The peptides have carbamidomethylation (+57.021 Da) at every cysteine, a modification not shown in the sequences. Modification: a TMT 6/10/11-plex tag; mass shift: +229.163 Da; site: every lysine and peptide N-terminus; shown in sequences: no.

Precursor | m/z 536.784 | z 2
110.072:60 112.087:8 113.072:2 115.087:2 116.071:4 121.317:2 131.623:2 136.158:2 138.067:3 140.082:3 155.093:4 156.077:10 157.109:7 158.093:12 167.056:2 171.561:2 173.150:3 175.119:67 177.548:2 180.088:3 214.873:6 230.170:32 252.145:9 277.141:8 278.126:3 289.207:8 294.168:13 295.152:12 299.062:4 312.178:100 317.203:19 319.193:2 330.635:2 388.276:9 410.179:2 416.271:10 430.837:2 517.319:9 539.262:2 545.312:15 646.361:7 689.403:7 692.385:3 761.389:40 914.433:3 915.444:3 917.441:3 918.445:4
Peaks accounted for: 110.072 -> imm H | 112.087 -> imm R-17 | 157.109 -> y1-18 | 158.093 -> y1-17 | 175.119 -> y1 | 230.170 -> tag ion | 289.207 -> a1 | 294.168 -> y2-18 | 295.152 -> y2-17 | 312.178 -> y2 | 317.203 -> b1 | 388.276 -> a2 | 410.179 -> y3-17 | 416.271 -> b2 | 517.319 -> a3 | 545.312 -> b3 | 646.361 -> b4 | 761.389 -> b5
Top hit: SVETDHR
Conf.: high, 99%
PTMs: only the fixed ones
Chemical formula: C41[13C]4H74N13[15N]O16
Calculated mass: 1071.5512 Da
Share of listed intensity explained: 80%
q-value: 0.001
Protein's organism: Mus musculus
Precursor neutral mass: 1071.553 Da

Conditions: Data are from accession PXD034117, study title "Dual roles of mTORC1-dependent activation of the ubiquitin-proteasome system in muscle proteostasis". Source organism: Mus musculus. Sample conditions: material: skeletal muscle. The protease here was trypsin. MS instrument: Q Exactive HF.